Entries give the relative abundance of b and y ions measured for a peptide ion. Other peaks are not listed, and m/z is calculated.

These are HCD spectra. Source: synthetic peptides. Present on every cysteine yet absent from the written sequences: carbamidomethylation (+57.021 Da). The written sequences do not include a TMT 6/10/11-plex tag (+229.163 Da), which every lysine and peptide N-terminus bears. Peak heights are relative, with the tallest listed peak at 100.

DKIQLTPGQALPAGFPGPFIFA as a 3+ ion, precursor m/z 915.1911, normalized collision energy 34
237.123 6 y2
345.197 21 b1
472.302 5 b4++
528.845 7 b5++
579.368 31 b6++
594.329 3 y5
656.405 5 b8++
702.455 3 b2
720.435 45 b9++
748.403 22 y7
755.953 100 b10++
812.495 87 b11++
815.539 3 b3
861.022 2 b12++
896.540 7 b13++
925.051 12 b14++
943.598 5 b4
998.585 10 b15++
1056.682 9 b5
1075.622 2 b17++
1120.583 1 y11
1157.729 22 b6
1439.862 2 b9
1510.899 4 b10
1623.983 10 b11

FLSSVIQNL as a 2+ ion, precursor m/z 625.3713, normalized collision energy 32
132.102 5 y1
246.145 16 y2
374.203 5 y3
377.239 3 b1
490.323 6 b2
577.355 7 b3
664.387 36 b4
763.455 100 b5
876.539 47 b6
1004.598 23 b7

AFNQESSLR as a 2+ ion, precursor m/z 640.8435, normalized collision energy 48
175.119 100 y1
288.203 12 y2
301.207 66 b1
375.235 6 y3
448.276 31 b2
462.267 20 y4
562.319 25 b3
591.310 3 y5
690.377 13 b4
719.368 2 y6
819.420 7 b5
833.411 2 y7
906.452 3 b6
980.480 3 y8